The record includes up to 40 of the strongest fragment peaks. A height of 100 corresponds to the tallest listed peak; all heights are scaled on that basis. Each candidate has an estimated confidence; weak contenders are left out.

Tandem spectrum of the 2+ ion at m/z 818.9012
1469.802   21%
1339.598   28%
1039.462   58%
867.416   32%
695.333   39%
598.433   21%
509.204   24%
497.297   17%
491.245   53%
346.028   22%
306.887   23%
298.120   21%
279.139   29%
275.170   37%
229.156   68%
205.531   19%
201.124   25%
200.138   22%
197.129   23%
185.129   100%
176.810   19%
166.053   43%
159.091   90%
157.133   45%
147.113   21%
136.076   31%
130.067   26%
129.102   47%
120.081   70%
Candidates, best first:
1. IAIGGWGDTAGFSEGAK (prob. 99%)
Formula: C73H109N19O24
Theoretical neutral mass: 1635.7893 Da
Cleavages seen: 8 of 16
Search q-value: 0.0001
Neutral mass: 1635.788 Da
Fragment annotation:
immonium F	120.081
y1-H2O	129.102
y1	147.113
a2	157.133
immonium W	159.091
b2	185.129
y2-H2O	200.138
y2-NH3	201.124
y3	275.170
y5	491.245
y7	695.333
y9	867.416
y11	1039.462
y14	1339.598

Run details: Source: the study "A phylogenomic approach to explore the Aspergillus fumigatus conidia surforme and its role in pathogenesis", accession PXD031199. Experimental condition: material: conidial surface peptides (trypsin shaving); medium: potato dextrose agar. The protein sample was treated with trypsin for digestion. Tandem mass spectra were obtained on Q Exactive HF.